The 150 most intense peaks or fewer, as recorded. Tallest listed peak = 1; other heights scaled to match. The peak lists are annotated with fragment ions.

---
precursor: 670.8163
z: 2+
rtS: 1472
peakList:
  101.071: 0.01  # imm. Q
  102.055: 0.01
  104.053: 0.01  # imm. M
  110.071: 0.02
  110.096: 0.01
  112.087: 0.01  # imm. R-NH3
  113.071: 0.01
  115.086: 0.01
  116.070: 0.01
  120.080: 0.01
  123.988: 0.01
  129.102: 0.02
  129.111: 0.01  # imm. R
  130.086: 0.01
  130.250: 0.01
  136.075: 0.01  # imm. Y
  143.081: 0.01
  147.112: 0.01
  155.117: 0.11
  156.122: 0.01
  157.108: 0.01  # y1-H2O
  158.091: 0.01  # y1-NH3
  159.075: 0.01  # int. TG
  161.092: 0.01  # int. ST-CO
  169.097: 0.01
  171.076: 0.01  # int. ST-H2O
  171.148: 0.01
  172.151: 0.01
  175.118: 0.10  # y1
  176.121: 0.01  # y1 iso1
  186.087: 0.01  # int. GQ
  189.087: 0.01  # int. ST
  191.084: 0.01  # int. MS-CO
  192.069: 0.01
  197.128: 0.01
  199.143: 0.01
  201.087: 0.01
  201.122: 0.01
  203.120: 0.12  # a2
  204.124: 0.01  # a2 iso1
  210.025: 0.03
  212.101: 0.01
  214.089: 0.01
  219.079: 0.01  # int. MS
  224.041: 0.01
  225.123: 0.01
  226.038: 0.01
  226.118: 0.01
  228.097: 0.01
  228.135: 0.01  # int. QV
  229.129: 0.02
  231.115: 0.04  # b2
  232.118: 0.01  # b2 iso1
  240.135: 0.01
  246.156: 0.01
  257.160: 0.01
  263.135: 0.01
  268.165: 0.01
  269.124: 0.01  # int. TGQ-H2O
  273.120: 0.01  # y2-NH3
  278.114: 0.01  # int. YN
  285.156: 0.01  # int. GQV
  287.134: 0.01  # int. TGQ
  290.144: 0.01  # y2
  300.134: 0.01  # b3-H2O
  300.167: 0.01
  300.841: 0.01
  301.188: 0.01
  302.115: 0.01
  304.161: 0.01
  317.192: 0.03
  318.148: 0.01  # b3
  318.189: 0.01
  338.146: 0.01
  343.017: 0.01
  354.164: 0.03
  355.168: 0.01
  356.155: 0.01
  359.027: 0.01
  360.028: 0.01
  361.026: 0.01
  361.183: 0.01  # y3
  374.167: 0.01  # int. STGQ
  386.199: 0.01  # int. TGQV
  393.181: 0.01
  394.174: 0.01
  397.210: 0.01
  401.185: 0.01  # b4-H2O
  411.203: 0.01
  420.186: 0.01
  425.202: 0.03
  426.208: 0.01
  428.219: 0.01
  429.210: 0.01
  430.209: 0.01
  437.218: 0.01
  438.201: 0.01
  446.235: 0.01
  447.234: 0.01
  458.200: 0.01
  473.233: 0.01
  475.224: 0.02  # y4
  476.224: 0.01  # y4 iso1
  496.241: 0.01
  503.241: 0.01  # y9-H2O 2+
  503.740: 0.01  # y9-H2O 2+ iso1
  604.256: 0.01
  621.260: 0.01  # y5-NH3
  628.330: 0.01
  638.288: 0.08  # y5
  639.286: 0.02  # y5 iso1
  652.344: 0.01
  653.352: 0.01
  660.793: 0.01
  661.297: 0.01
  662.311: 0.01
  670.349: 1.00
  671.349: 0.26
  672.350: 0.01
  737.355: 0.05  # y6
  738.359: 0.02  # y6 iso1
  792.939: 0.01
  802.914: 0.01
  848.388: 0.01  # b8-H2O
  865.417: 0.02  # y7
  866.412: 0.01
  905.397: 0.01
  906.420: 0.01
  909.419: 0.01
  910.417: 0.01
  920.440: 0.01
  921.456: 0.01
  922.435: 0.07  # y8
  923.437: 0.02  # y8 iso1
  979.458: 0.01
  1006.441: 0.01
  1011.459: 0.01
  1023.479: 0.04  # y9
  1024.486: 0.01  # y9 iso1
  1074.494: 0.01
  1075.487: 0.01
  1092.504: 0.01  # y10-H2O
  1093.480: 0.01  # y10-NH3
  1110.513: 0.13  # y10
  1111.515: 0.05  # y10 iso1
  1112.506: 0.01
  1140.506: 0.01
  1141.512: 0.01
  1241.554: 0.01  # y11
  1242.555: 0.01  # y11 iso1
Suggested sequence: VMSTGQVYNADR
Estimated confidence: 99%
Mods: none
Elemental formula: C55H89N17O20S
Calculated mass: 1339.6190 Da
Observed mass: 1339.618 Da
Order not shown by the fragments: none

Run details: Proteins were proteolysed with trypsin. Measurements were performed with Q Exactive HF as the instrument.